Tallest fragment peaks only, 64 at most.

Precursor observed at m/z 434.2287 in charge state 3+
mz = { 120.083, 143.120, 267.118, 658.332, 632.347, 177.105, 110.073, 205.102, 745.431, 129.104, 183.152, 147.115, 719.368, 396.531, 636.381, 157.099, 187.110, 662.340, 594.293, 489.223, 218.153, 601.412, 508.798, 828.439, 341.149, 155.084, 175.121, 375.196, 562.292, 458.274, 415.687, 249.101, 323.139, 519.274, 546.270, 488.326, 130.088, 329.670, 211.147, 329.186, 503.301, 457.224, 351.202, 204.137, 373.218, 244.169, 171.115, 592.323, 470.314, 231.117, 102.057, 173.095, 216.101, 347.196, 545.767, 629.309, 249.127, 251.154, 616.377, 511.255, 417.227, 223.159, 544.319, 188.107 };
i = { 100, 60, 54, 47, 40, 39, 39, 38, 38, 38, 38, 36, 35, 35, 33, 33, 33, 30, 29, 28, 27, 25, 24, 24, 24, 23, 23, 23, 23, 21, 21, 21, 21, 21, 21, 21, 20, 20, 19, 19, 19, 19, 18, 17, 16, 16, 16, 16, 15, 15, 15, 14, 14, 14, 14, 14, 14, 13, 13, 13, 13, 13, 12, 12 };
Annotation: 102.057 immonium E, 110.073 immonium H, 120.083 immonium F, 175.121 y1, 183.152 a2, 211.147 b2, 396.531 y10^3+, 415.687 y7^2+, 417.227 y4, 457.224 y8-CH4SO^2+, 489.223 y8^2+, 545.767 y9^2+, 546.270 y5, 562.292 y10-CH4SO^2+, 594.293 y10^2+, 629.309 y6-CH4SO
Putative peptide: IPIFHM[Oxidation]EAGNR
Match confidence: 99%
Modified residues: oxidation on M6 | Chemical formula: C57H89N17O16S | Calculated mass: 1299.6394 Da | Share of listed intensity explained: 28% | Backbone bonds with an ion: 7 of 10 | Source protein: UDP-N-acetylglucosamine 2-epimerase (Non-hydrolyzing) (wecB, A0AAW9JSX2) | Position in protein: 112-122 | Taxon: Carnobacterium maltaromaticum | Order not fixed by the main ion series: H5-M6, A8-N10

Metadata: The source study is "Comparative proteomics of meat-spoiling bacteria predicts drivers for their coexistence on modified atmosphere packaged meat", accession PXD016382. Conditions of this sample: material: bacterial cells; medium: meat simulation medium; time: exponential growth phase. enzyme=trypsin. The instrument in this experiment was Q Exactive HF-X; ions were fragmented by HCD.